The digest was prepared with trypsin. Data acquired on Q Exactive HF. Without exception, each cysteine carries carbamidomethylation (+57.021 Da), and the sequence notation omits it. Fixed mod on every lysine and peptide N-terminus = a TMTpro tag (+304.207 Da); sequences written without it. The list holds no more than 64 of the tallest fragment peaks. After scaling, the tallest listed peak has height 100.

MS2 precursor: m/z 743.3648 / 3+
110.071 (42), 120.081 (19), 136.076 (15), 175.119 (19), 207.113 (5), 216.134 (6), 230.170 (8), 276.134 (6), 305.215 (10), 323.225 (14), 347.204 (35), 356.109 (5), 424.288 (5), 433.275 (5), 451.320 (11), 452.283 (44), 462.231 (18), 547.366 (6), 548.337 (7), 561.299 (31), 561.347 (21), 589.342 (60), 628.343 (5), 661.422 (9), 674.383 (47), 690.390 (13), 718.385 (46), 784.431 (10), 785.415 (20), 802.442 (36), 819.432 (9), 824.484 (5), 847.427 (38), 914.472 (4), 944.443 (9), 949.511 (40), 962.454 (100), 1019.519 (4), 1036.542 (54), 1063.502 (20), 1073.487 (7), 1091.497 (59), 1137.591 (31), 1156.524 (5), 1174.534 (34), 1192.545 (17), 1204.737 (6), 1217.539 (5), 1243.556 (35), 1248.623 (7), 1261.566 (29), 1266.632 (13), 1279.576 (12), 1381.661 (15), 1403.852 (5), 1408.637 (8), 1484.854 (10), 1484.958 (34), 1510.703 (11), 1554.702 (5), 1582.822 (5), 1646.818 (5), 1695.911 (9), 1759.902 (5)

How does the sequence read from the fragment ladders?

With a charge of 3+, the precursor at m/z 743.3648 amounts to 2227.073 Da as a neutral molecule.

The y series goes from the C-terminus, and its starting value is water plus a proton (19.018):
y1 175.119: +156.101 = R
y3 347.204: +172.085 = perhaps A + T (order unknown)
y4 462.231: +115.027 = D
y5 561.299: +99.068 = V
y6 674.383: +113.084 = L/I
y7 802.442: +128.059 = Q
y8 949.511: +147.069 = F
y9 1036.542: +87.031 = S
y10 1137.591: +101.049 = T
y11 1266.632: +129.041 = E
y12 1381.661: +115.029 = D
y13 1510.703: +129.042 = E
From the last y ion up to MH+: 717.38 = an unassigned stretch

From a start of one proton (1.007), the b ions read from the N-terminal end:
b1 452.283: +451.276 = F with the terminal +304.21
b2 589.342: +137.059 = H
b3 718.385: +129.043 = E
b4 847.427: +129.042 = E
b5 962.454: +115.027 = D
b6 1091.497: +129.043 = E
b7 1192.545: +101.048 = T
b8 1279.576: +87.031 = S
b10 1554.702: +275.126 = perhaps F + Q (order unknown)

The steps fix FHEEDETSFQLVD<gap 172.085>R, where a mass stands for residues that they leave open. L stands for leucine or isoleucine, which have the same mass.

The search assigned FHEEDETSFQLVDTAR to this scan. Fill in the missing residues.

172.085 = TA (calculated 172.085)
The peptide's calculated mass is 2227.072 Da.

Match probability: 99%
Annotated peaks: 175.119 (y1); 347.204 (y3); 462.231 (y4); 561.299 (y5); 674.383 (y6); 802.442 (y7); 949.511 (y8); 1036.542 (y9); 1137.591 (y10); 1266.632 (y11); 1381.661 (y12); 1510.703 (y13); 452.283 (b1); 589.342 (b2); 718.385 (b3); 847.427 (b4); 962.454 (b5); 1091.497 (b6); 1192.545 (b7); 1279.576 (b8); 1554.702 (b10); 784.431 (y7-H2O); 785.415 (y7-NH3); 1019.519 (y9-NH3); 1248.623 (y11-H2O); 944.443 (b5-H2O); 1073.487 (b6-H2O); 1174.534 (b7-H2O); 1261.566 (b8-H2O); 1408.637 (b9-H2O); 424.288 (a1); 561.347 (a2); 690.390 (a3); 819.432 (a4); 1063.502 (a6); 276.134 (int(FQ)); 110.071 (immonium H); 120.081 (immonium F); 305.215 (whole tag)